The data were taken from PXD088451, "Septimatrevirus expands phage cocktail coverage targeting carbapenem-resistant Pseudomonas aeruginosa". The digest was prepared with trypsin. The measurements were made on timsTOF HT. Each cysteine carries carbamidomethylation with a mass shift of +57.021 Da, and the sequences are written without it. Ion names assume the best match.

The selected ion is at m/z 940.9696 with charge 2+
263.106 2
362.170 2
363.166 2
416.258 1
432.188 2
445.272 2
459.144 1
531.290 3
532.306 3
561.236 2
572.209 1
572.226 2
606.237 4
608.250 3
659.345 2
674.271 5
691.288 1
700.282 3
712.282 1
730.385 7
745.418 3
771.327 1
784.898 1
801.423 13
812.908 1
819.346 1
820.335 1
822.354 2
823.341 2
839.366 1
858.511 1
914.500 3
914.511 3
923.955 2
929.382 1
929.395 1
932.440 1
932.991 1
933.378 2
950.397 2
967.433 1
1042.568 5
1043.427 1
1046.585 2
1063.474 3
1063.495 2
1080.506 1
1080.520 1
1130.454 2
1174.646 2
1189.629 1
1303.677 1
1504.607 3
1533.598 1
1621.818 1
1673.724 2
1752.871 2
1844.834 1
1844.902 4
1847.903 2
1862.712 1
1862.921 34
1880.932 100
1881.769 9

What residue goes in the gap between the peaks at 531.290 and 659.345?
Peak-to-peak difference 128.055; matches glutamine (Q), residue mass 128.059.

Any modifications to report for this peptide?
No.

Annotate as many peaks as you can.
416.258	y3
531.290	y4
659.345	y5
730.385	y6
801.423	y7
914.500	y8
1042.568	y9
1189.629	y10
1303.677	y11
812.908	y14²⁺
1752.871	y15
839.366	b7
967.433	b8
1080.506	b9
561.236	b5-NH3
822.354	b7-NH3
950.397	b8-NH3
1063.495	b9-NH3
932.440	parent-NH3²⁺
1880.932	parent

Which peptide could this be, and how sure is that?
QQGYTNFQIAAQDLQR
Probability correct: 99%
Alternatives: none
Probably mixed in: FNTMNTGASTINVSGLGAK (2+, m/z 941.97): b3 363.166, y6 532.306, b5 608.250, y8 745.418, y11 1046.585, y13 1174.646, y17 1621.818